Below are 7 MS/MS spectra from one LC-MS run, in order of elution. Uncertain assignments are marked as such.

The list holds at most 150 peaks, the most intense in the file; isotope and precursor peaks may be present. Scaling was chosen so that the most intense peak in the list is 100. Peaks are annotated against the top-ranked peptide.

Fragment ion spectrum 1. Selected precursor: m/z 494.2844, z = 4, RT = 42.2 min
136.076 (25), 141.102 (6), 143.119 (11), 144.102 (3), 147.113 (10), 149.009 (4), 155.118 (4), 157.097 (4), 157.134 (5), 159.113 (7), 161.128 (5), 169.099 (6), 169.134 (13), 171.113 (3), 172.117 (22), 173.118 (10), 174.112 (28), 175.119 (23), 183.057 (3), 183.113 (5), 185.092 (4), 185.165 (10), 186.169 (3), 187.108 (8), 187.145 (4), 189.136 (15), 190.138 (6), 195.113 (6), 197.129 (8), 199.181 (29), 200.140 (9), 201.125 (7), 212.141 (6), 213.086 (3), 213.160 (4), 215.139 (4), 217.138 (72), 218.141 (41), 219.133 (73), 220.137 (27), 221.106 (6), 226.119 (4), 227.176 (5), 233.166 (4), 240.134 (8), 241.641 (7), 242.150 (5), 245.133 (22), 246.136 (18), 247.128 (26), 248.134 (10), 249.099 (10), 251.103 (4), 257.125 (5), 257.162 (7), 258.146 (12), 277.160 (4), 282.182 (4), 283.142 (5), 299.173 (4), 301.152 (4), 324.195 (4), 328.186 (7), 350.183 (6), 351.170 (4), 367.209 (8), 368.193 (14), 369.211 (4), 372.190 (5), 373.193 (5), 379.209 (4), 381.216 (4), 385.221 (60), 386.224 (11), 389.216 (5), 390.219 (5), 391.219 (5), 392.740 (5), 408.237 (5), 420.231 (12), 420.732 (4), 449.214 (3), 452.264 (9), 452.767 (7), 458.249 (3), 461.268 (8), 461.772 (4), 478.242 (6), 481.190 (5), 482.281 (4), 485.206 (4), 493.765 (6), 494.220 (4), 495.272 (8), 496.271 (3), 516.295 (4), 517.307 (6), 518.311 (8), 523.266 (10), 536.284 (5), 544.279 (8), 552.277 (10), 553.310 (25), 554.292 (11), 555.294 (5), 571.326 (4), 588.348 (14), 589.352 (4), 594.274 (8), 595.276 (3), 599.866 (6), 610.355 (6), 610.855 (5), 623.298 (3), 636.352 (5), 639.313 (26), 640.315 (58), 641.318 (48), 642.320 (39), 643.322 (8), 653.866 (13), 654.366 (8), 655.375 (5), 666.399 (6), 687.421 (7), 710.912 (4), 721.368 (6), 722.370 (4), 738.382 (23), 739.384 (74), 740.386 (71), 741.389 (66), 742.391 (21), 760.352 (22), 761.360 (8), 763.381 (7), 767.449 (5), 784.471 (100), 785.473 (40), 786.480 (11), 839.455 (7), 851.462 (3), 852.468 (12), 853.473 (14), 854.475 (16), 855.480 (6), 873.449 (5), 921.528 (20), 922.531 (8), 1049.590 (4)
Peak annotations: 175.119 y1 +R; 517.307 y4 +TLQ; 588.348 y5 +A; 687.421 y6 +V; 784.471 y7 +P; 392.740 y7^2; 921.528 y8 +H; 461.268 y8^2; 1049.590 y9 +Q; 610.355 y11^2 +GL; 653.866 y12^2 +S; 257.162 b2 +KQ; 385.221 b3 +Q; 241.641 b4^2 +P; 553.310 b5 +A; 277.160 b5^2; 666.399 b6 +L; 571.326 y5-NH3; 767.449 y7-NH3; 452.264 y8-H2O^2; 516.295 y9-H2O^2; 240.134 b2-NH3; 367.209 b3-H2O; 368.193 b3-NH3; 536.284 b5-NH3; 258.146 LSG internal; 282.182 PAL internal; 299.173 GLQ internal; 379.209 LQH internal; 386.224 b3 13C; 452.767 y8-H2O^2 13C; 461.772 y8^2 13C; 518.311 y4 13C; 589.352 y5 13C; 610.855 y11^2 13C; 654.366 y12^2 13C; 785.473 y7 13C; 786.480 y7 13C2; 922.531 y8 13C
Proposed sequence: KQQPALSGLQHPVATLQR as its M+2 isotope
Certainty: confident, 99%
Competing matches: none
Calculated monoisotopic mass: 1971.1014 Da
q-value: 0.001

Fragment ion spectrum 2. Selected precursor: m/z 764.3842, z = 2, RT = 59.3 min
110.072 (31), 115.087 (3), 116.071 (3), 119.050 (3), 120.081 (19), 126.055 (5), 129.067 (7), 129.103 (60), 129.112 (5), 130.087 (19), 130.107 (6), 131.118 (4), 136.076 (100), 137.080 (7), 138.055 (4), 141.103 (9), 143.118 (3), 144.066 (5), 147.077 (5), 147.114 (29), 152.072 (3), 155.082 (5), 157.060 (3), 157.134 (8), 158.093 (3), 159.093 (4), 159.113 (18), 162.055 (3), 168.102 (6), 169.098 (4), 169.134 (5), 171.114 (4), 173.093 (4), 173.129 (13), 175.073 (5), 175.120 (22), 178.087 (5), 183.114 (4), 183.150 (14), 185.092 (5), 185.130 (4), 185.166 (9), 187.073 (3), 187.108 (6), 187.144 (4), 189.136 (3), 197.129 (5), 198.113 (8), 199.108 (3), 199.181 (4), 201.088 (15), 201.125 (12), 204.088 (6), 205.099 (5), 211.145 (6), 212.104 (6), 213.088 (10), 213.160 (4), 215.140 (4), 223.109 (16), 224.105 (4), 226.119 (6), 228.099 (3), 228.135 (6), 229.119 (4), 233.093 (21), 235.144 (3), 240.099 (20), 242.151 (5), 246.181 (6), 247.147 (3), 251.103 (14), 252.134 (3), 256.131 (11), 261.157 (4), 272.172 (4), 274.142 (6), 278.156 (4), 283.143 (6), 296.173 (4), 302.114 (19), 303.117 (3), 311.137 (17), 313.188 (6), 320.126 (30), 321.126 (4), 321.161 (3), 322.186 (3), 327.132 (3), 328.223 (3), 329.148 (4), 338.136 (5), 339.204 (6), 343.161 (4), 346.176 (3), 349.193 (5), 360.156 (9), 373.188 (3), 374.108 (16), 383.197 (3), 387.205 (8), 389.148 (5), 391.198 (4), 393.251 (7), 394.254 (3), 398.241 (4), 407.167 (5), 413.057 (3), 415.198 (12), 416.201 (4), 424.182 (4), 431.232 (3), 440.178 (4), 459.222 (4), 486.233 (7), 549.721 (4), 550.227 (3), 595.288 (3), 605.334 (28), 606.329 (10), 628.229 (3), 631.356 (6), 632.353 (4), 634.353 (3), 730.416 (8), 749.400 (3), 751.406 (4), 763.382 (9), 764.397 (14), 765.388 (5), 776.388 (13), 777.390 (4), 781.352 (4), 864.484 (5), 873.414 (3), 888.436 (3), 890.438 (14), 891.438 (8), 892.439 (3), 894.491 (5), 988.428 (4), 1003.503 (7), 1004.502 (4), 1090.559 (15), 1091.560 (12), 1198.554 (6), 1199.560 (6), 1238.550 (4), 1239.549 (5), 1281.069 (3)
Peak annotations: 147.114 y1 +K; 246.181 y2 +V; 393.251 y3 +F; 605.334 y5 +PD; 776.388 y7 +GN; 890.438 y8 +N; 1090.559 y10 +SL; 251.103 b2 +YS; 338.136 b3 +S; 129.103 y1-H2O; 130.087 y1-NH3; 873.414 y8-NH3; 233.093 b2-H2O; 320.126 b3-H2O; 223.109 a2; 256.131 SSV-H2O internal; 274.142 SSV internal; 327.132 NPD internal; 360.156 PDF internal; 459.222 PDFV internal; 120.081 imm. F; 136.076 imm. Y; 130.107 y1-H2O 13C; 137.080 imm. Y 13C; 321.126 b3-H2O 13C; 394.254 y3 13C; 777.390 y7 13C; 891.438 y8 13C; 892.439 y8 13C2; 1091.560 y10 13C
Proposed sequence: YSSVSLNGNPDFVK as its M+1 isotope
Certainty: confident, 99%
Competing matches: none
Calculated monoisotopic mass: 1525.7413 Da
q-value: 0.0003

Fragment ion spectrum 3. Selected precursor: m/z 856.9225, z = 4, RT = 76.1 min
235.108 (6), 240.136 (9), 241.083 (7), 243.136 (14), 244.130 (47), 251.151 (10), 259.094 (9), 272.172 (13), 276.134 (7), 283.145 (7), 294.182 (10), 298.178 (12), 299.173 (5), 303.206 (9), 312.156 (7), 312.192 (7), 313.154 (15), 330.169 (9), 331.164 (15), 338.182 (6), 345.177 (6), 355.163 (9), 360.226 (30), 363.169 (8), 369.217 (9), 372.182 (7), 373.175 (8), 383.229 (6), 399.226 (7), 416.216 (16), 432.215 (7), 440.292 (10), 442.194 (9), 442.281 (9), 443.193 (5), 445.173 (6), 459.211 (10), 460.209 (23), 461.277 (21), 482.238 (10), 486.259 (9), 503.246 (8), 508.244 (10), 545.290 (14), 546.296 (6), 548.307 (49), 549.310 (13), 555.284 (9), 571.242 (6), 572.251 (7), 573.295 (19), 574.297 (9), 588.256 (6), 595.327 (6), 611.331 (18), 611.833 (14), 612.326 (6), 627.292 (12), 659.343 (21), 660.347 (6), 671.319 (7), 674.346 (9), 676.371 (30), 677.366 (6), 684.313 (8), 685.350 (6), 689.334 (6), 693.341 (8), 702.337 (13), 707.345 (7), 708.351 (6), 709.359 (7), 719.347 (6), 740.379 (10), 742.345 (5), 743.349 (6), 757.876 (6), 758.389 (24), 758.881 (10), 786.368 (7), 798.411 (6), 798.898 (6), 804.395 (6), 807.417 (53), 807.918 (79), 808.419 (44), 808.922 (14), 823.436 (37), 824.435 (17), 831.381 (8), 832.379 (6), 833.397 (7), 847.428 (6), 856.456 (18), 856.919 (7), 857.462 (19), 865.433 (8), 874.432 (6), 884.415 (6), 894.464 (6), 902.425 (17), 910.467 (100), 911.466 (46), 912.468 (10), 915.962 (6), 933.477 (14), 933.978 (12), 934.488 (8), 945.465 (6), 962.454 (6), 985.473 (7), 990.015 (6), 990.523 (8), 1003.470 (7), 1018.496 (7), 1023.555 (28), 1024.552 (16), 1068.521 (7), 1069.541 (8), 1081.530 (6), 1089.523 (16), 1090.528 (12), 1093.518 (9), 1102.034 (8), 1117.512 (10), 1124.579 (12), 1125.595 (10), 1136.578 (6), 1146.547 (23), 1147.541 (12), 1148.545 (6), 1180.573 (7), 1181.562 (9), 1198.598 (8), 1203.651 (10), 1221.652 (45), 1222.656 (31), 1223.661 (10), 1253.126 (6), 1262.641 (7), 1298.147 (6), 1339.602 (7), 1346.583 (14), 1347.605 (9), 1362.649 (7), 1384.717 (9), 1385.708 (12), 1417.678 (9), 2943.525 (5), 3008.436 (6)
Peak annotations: 303.206 y3 +VGK; 360.226 y4 +G; 461.277 y5 +T; 548.307 y6 +S; 676.371 y7 +Q; 823.436 y8 +F; 910.467 y9 +S; 1023.555 y10 +I; 1221.652 y12 +PT; 611.331 y12^2; 1384.717 y13 +Y; 933.477 y17^2; 990.015 y18^2 +L; 244.130 b2 +DK; 331.164 b3 +S; 460.209 b4 +E; 573.295 b5 +I; 702.337 b6 +E; 831.381 b7 +E; 902.425 b8 +A; 1003.470 b9 +T; 1117.512 b10 +N; 1346.583 b12 +ND; 1102.034 b19^2; 659.343 y7-NH3; 330.169 y7-NH3^2; 1203.651 y12-H2O; 1253.126 y23-NH3^2; 1417.678 y26-NH3^2; 313.154 b3-H2O; 442.194 b4-H2O; 555.284 b5-H2O; 684.313 b6-H2O; 884.415 b8-H2O; 985.473 b9-H2O; 1093.518 b19-NH3^2; 432.215 a4; 235.108 SF internal; 241.083 EE-H2O internal; 243.136 EI internal; 251.151 LH internal; 259.094 EE internal; 294.182 PTI-H2O internal; 312.192 PTI internal; 338.182 LHS internal; 345.177 KSE internal; 363.169 SFQ internal; 372.182 EIE internal; 399.226 PTIS internal; 443.193 NNDV internal; 445.173 TNND internal; 459.211 SEIE internal; 482.238 HSEK internal; 508.244 SEKY internal; 546.296 PTISF internal; 549.310 y6 13C; 574.297 b5 13C; 611.833 y12^2 13C; 660.347 y7-NH3 13C; 824.435 y8 13C; 832.379 b7 13C; 911.466 y9 13C; 912.468 y9 13C2; 933.978 y17^2 13C; 934.488 y17^2 13C2; 990.523 y18^2 13C; 1024.552 y10 13C; 1222.656 y12 13C; 1223.661 y12 13C2
Proposed sequence: DKSEIEEATNNDVLHSEKYPTISFQSTGVGK as its M+1 isotope
Certainty: confident, 99%
Competing matches: none
Calculated monoisotopic mass: 3422.6478 Da
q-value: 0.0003

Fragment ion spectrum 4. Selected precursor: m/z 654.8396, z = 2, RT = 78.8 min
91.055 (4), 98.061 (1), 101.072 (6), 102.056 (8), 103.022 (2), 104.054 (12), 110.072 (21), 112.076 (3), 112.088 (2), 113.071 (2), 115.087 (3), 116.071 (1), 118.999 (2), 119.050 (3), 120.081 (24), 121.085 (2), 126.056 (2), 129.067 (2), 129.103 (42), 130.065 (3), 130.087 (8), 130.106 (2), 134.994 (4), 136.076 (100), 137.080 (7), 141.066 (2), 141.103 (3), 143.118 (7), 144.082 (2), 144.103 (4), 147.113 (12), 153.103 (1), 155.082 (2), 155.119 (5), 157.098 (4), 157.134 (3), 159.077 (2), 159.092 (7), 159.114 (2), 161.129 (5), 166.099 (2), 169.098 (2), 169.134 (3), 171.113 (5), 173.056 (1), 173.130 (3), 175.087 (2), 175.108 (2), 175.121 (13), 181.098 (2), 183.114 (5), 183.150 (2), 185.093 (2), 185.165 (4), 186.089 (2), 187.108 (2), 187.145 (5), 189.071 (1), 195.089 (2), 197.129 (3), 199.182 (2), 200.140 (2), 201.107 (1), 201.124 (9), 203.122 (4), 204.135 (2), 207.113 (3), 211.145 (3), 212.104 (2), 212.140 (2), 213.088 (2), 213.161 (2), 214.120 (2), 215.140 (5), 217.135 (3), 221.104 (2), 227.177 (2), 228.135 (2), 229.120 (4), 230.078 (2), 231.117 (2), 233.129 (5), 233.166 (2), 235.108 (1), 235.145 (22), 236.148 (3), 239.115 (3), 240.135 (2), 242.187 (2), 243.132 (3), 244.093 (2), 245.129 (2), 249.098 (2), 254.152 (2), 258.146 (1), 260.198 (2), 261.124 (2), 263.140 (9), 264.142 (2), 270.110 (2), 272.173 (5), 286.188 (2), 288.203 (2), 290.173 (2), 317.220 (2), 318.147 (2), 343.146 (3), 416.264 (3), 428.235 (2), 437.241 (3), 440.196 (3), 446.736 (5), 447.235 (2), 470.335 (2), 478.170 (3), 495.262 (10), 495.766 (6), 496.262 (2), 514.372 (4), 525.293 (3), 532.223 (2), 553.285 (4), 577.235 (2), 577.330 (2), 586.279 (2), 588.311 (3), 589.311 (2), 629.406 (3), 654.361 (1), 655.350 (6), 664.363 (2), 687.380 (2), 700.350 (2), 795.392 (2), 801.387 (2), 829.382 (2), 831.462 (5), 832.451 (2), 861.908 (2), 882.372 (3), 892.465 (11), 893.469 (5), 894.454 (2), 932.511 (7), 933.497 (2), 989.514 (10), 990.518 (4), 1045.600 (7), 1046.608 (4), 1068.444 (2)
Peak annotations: 147.113 y1 +K; 290.173 y2 +E[+14.0157]; 437.241 y3 +F; 664.363 y5 +NI; 892.465 y7 +PM; 446.736 y7^2; 989.514 y8 +P; 495.262 y8^2; 157.098 b2 +GV; 130.087 y1-NH3; 129.103 a2; 200.140 NI-CO internal; 228.135 NI internal; 233.129 YP-CO internal; 235.145 VY-CO internal; 261.124 YP internal; 263.140 VY internal; 343.146 PMN internal; 440.196 PPMN internal; 553.285 PPMNI internal; 700.350 PPMNIF internal; 104.054 imm. M; 120.081 imm. F; 136.076 imm. Y; 121.085 imm. F 13C; 130.106 a2 13C; 137.080 imm. Y 13C; 236.148 VY-CO internal 13C; 264.142 VY internal 13C; 447.235 y7^2 13C; 495.766 y8^2 13C; 893.469 y7 13C; 990.518 y8 13C
Proposed sequence: GVYPPMNIFE[+14.0157]K
Certainty: leaning, 70%
Competing matches: none

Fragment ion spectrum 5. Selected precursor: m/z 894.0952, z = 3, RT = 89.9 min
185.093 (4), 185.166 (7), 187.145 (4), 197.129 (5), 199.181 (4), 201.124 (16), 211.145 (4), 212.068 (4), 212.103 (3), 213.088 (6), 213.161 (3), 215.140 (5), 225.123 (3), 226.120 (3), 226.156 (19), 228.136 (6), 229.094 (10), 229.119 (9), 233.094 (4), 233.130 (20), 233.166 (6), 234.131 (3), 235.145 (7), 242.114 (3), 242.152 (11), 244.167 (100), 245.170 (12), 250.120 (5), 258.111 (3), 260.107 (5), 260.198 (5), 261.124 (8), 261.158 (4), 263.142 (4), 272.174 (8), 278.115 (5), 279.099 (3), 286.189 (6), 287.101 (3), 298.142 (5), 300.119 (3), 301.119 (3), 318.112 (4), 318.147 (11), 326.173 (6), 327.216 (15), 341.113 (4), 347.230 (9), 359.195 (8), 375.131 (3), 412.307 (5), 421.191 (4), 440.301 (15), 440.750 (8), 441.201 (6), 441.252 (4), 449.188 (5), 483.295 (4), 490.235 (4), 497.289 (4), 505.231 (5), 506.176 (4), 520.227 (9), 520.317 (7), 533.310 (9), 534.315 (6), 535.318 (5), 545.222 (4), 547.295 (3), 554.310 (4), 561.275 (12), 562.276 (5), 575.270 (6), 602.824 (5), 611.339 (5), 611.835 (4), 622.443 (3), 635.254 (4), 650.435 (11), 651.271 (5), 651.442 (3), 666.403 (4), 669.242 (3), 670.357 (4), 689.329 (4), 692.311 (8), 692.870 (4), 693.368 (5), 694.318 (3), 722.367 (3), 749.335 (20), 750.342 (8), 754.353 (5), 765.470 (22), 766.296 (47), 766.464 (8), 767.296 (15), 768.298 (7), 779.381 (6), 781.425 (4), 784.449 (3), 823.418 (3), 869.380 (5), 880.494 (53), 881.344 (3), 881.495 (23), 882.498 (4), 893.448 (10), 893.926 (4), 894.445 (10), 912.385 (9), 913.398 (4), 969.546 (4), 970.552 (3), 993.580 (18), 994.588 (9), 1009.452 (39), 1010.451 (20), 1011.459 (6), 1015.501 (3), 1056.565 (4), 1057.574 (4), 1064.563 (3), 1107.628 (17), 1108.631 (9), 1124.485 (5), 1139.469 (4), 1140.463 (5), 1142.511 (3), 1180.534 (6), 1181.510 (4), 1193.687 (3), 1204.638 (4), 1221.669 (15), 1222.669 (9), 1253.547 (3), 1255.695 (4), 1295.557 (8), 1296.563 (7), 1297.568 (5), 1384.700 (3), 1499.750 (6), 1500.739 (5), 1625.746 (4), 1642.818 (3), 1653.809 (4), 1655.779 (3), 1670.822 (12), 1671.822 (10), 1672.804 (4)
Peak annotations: 244.167 y2 +PK; 359.195 y3 +D; 490.235 y4 +M; 561.275 y5 +A; 692.311 y6 +M; 749.335 y7 +G; 1009.452 y9 +PY; 505.231 y9^2; 1180.534 y11 +GN; 1295.557 y12 +D; 327.216 b3 +VAR; 440.301 b4 +L; 650.435 b6 +PL; 765.470 b7 +D; 880.494 b8 +D; 440.750 b8^2; 993.580 b9 +L; 497.289 b9^2; 1107.628 b10 +N; 554.310 b10^2; 1221.669 b11 +N; 611.339 b11^2; 692.870 b12^2 +Y; 1499.750 b13 +D; 1670.822 b15 +GN; 226.156 y2-H2O; 1204.638 b11-NH3; 602.824 b11-NH3^2; 1653.809 b15-NH3; 412.307 a4; 622.443 a6; 1642.818 a15; 185.093 DP-CO internal; 201.124 LD-CO internal; 211.145 LP internal; 212.103 NP internal; 213.088 DP internal; 228.136 LN internal; 229.094 NN internal; 229.119 LD internal; 233.130 PY-CO internal; 250.120 NY-CO internal; 260.107 GMA internal; 261.124 PY internal; 278.115 NY internal; 279.099 YD internal; 287.101 DGN internal; 318.112 AMD internal; 318.147 PYG internal; 326.173 PLD internal; 441.201 PLDD internal; 449.188 PYGM internal; 520.227 PYGMA internal; 651.271 PYGMAM internal; 234.131 PY-CO internal 13C; 245.170 y2 13C; 441.252 b8^2 13C; 562.276 y5 13C; 611.835 b11^2 13C; 651.442 b6 13C; 693.368 b12^2 13C; 750.342 y7 13C; 881.495 b8 13C; 882.498 b8 13C2; 994.588 b9 13C; 1010.451 y9 13C; 1011.459 y9 13C2; 1108.631 b10 13C; 1222.669 b11 13C; 1296.563 y12 13C; 1297.568 y12 13C2; 1671.822 b15 13C
Proposed sequence: VARLPLDDLNNYDGNPYGMAMDPK as its M+1 isotope
Certainty: confident, 99%
Competing matches: none
Calculated monoisotopic mass: 2678.2469 Da
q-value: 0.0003

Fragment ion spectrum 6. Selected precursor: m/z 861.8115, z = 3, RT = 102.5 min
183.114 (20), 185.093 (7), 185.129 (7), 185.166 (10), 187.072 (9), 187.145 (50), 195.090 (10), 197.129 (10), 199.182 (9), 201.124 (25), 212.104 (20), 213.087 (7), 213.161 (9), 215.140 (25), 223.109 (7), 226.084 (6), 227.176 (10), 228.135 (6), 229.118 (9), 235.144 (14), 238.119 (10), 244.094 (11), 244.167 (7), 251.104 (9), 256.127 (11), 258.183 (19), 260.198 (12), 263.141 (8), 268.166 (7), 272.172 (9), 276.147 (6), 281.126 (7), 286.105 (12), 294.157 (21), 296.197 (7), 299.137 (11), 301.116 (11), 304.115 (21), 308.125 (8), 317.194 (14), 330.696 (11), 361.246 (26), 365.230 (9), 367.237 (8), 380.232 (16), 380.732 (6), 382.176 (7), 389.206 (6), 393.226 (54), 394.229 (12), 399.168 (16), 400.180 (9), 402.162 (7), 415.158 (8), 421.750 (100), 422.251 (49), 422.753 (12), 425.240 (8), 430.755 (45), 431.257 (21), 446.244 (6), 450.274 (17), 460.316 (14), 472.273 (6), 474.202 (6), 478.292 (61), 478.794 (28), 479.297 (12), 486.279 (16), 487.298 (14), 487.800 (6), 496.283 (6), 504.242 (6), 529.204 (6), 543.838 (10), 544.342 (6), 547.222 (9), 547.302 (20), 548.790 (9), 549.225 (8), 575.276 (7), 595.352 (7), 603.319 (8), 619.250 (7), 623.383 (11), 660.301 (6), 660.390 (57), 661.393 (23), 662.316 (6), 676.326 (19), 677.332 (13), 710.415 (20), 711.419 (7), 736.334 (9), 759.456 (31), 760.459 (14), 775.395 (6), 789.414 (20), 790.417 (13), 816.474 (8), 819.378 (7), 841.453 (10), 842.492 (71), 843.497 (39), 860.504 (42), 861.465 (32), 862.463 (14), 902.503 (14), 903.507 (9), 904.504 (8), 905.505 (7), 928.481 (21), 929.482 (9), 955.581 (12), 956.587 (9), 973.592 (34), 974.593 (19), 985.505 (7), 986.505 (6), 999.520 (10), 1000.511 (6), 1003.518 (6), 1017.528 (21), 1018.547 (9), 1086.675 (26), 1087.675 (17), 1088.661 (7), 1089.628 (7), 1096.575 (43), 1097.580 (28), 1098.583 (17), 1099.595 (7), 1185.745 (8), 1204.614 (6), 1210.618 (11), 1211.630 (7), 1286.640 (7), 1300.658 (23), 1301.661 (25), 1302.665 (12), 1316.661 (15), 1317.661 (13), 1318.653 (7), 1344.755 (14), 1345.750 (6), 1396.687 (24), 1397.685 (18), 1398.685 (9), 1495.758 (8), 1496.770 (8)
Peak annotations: 260.198 y2 +LK; 361.246 y3 +T; 460.316 y4 +V; 623.383 y5 +Y; 710.415 y6 +S; 841.453 y7 +M; 928.481 y8 +S; 999.520 y9 +A; 1096.575 y10 +P; 548.790 y10^2; 1210.618 y11 +N; 1396.687 y13 +GE; 1495.758 y14 +V; 195.090 b2 +HG; 294.157 b3 +V; 393.226 b4 +V; 547.302 b6 +PG; 660.390 b7 +L; 330.696 b7^2; 759.456 b8 +V; 380.232 b8^2; 430.755 b9^2 +T; 973.592 b10 +I; 487.298 b10^2; 1086.675 b11 +L; 543.838 b11^2; 1185.745 b12 +V; 276.147 b3-H2O; 472.273 b5-H2O; 842.492 b9-H2O; 421.750 b9-H2O^2; 955.581 b10-H2O; 478.292 b10-H2O^2; 365.230 a4; 183.114 VT-H2O internal; 185.166 LV-CO internal; 187.072 GE internal; 187.145 TI-CO internal; 197.129 VP internal; 199.182 IL-CO internal; 201.124 VT internal; 212.104 NP internal; 213.161 LV internal; 215.140 TI internal; 223.109 SY-CO internal; 226.084 EN-H2O internal; 227.176 IL internal; 235.144 YV-CO internal; 244.094 EN internal; 251.104 SY internal; 263.141 YV internal; 268.166 PGL internal; 296.197 VVP internal; 301.116 GEN internal; 367.237 VPGL internal; 474.202 PASMS internal; 380.732 b8^2 13C; 394.229 b4 13C; 422.251 b9-H2O^2 13C; 422.753 b9-H2O^2 13C2; 431.257 b9^2 13C; 478.794 b10-H2O^2 13C; 479.297 b10-H2O^2 13C2; 487.800 b10^2 13C; 544.342 b11^2 13C; 661.393 b7 13C; 711.419 y6 13C; 760.459 b8 13C; 843.497 b9-H2O 13C; 929.482 y8 13C; 956.587 b10-H2O 13C; 974.593 b10 13C; 1087.675 b11 13C; 1097.580 y10 13C; 1098.583 y10 13C2; 1099.595 y10 13C3; 1211.630 y11 13C; 1397.685 y13 13C; 1398.685 y13 13C2; 1496.770 y14 13C
Proposed sequence: HGVVPGLVTILVGENPASMSYVTLK as its M+2 isotope
Certainty: confident, 99%
Competing matches: none
Calculated monoisotopic mass: 2580.3985 Da
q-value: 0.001

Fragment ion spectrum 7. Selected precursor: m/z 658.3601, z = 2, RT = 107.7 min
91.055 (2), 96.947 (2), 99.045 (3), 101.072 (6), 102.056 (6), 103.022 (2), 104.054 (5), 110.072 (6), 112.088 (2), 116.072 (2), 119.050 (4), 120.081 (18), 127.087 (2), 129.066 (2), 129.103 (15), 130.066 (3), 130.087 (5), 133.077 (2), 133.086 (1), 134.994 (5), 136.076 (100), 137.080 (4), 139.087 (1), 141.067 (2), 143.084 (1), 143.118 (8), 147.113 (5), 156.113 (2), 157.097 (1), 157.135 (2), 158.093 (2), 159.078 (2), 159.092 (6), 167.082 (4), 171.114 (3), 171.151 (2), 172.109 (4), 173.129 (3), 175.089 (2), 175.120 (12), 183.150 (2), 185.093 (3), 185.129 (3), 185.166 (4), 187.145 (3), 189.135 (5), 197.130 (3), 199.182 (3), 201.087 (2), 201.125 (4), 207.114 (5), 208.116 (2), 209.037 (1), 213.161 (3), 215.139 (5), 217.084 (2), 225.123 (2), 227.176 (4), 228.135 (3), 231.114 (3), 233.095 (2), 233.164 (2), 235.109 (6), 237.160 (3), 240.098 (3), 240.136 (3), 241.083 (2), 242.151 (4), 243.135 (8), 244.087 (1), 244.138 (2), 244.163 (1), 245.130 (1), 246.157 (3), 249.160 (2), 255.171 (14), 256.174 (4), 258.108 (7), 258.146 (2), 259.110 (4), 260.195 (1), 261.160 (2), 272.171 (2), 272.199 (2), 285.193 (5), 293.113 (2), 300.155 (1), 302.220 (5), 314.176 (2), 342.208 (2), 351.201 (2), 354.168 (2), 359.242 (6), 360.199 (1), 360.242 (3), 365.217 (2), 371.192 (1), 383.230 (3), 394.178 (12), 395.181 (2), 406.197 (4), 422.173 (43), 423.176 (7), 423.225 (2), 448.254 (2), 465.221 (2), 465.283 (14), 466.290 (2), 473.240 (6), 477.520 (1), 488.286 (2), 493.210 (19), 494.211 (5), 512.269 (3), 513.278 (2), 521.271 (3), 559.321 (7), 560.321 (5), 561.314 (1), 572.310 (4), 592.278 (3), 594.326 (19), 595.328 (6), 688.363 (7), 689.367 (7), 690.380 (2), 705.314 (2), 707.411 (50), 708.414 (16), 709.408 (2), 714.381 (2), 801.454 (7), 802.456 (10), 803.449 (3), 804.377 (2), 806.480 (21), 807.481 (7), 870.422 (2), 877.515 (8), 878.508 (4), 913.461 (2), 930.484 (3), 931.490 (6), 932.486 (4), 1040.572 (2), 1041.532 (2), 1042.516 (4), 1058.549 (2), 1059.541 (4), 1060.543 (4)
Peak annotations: 189.135 y1 +R[+14.0157]; 302.220 y2 +L; 465.283 y3 +Y; 594.326 y4 +E; 707.411 y5 +I; 806.480 y6 +V; 877.515 y7 +A; 1040.572 y8 +Y; 172.109 y1-NH3; 285.193 y2-NH3; 448.254 y3-NH3; 690.380 y5-NH3; 422.173 b3-NH3; 493.210 b4-NH3; 592.278 b5-NH3; 101.072 a1; 143.118 AV-CO internal; 171.114 AV internal; 185.166 VI-CO internal; 207.114 YA-CO internal; 213.161 VI internal; 215.139 IE-CO internal; 225.123 IE-H2O internal; 235.109 YA internal; 243.135 IE internal; 293.113 EY internal; 406.197 IEY internal; 102.056 imm. E; 120.081 imm. F; 136.076 imm. Y; 137.080 imm. Y 13C; 208.116 YA-CO internal 13C; 244.138 IE internal 13C; 423.176 b3-NH3 13C; 466.290 y3 13C; 494.211 b4-NH3 13C; 595.328 y4 13C; 708.414 y5 13C; 807.481 y6 13C
Proposed sequence: QFYAVIEYLR[+14.0157]
Certainty: fairly confident, 90%
Competing matches: none
Calculated monoisotopic mass: 1314.6972 Da
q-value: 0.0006

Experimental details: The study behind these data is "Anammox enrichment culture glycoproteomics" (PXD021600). Organisms in this study: Candidatus Kuenenia stuttgartensis and Candidatus Brocadia sapporoensis. Conditions of this sample: material: enrichment culture biomass. Proteolytic enzyme: trypsin. Precursors were fragmented using HCD; instrument: Q Exactive.